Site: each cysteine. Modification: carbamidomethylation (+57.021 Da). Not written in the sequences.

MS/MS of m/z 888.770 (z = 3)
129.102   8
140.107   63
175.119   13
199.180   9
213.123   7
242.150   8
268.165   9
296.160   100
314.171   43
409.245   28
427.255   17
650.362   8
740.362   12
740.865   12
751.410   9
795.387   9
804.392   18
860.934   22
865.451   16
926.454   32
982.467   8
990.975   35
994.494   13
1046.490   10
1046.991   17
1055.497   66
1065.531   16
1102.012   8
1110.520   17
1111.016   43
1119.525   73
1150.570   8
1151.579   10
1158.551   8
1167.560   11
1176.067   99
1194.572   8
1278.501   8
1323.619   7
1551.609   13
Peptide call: EK[+56.0262]LQEEMLQREEAENTLQSFR
Match confidence: 90%
Mods: propionylation on K2
Monoisotopic mass: 2663.2861 Da
Intensity explained: 84%
Source protein: Vimentin (VIM, P08670)
Taxon: Homo sapiens
Marked peaks: 175.119 y1, 242.150 int(LQ), 296.160 b2-H2O, 314.171 b2, 409.245 b3-H2O, 427.255 b3, 650.362 y5, 740.362 y12(2+), 740.865 y12(2+) iso1, 751.410 y6, 795.387 b6-H2O, 804.392 y13(2+), 860.934 y14(2+), 865.451 y7, 926.454 y15(2+), 982.467 y16-NH3(2+), 990.975 y16(2+), 994.494 y8, 1046.490 y17-H2O(2+), 1046.991 y17-NH3(2+), 1055.497 y17(2+), 1065.531 y9, 1110.520 y18-H2O(2+), 1111.016 y18-NH3(2+), 1119.525 y18(2+), 1167.560 b9-H2O, 1176.067 y19(2+), 1194.572 y10, 1323.619 y11

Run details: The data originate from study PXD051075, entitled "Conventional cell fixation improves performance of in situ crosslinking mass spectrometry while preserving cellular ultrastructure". Species in the dataset: Escherichia coli and Homo sapiens. Recorded for this sample: strain: A549; material: cells; treatment: 4% formaldehyde fixation; dose: 1 mM labeling reagent; time: 30 min labeling; medium: Ham's F-12K with 10% FBS. Digestion: trypsin. The fragmentation method was HCD, and the measurements were made on Orbitrap Eclipse.